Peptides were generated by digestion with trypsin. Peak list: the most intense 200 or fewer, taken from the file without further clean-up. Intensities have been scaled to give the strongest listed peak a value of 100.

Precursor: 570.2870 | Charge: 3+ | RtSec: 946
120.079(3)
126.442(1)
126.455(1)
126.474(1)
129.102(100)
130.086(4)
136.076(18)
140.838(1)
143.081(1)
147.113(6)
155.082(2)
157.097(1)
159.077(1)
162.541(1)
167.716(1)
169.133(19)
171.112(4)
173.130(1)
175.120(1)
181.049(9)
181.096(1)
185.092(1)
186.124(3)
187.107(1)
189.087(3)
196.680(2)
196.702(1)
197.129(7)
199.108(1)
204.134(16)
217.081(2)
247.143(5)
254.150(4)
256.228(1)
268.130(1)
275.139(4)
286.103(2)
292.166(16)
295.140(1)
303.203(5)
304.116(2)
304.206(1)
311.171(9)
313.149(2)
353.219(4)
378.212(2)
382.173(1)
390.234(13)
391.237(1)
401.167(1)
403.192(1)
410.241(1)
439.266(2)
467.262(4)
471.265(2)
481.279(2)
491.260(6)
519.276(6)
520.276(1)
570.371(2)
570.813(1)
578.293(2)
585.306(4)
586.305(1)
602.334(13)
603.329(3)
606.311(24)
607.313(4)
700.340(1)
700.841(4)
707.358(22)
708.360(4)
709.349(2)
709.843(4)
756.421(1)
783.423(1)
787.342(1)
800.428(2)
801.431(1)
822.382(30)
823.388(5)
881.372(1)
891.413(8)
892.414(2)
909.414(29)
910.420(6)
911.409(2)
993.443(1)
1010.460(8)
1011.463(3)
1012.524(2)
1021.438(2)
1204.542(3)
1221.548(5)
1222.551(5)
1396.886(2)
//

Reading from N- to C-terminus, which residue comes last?
That is lysine (K).

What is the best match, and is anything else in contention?
YKPVGGPTSN(deam)TSESVGK
P(correct): 99%
Other contenders: -

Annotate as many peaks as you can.
y(1)-18 = 129.102 | y(1)-17 = 130.086 | imm. Y = 136.076 | y(1) = 147.113 | int GP = 155.082 | int VG = 157.097 | int PV-28 = 169.133 | int PT-28 = 171.112 | int PT-18 = 181.096 | y(2)-18 = 186.124 | y(2)-17 = 187.107 | int TS = 189.087 | int PV = 197.129 | int PT = 199.108 | y(2) = 204.134 | int N(deam)T = 217.081 | int PVG = 254.150 | b(2)-17 = 275.139 | int TSN(deam)-18 = 286.103 | b(2) = 292.166 | y(3) = 303.203 | int TSN(deam) = 304.116 | y(3) iso1 = 304.206 | int PVGG = 311.171 | int GGPT = 313.149 | y(4) = 390.234 | y(4) iso1 = 391.237 | int PTSN(deam) = 401.167 | b(4)-17 = 471.265 | y(5) = 519.276 | y(5) iso1 = 520.276 | b(6)-17 = 585.306 | b(6)-17 iso1 = 586.305 | b(6) = 602.334 | y(6) = 606.311 | y(6) iso1 = 607.313 | y(15)-18^2 = 700.340 | y(7) = 707.358 | y(7) iso1 = 708.360 | y(15)^2 = 709.349 | b(8) = 800.428 | b(8) iso1 = 801.431 | y(8) = 822.382 | y(8) iso1 = 823.388 | y(9)-18 = 891.413 | y(9)-18 iso1 = 892.414 | y(9) = 909.414 | y(9) iso1 = 910.420 | y(10)-17 = 993.443 | y(10) = 1010.460 | y(10) iso1 = 1011.463 | y(13)-17 = 1204.542 | y(13) = 1221.548 | y(13) iso1 = 1222.551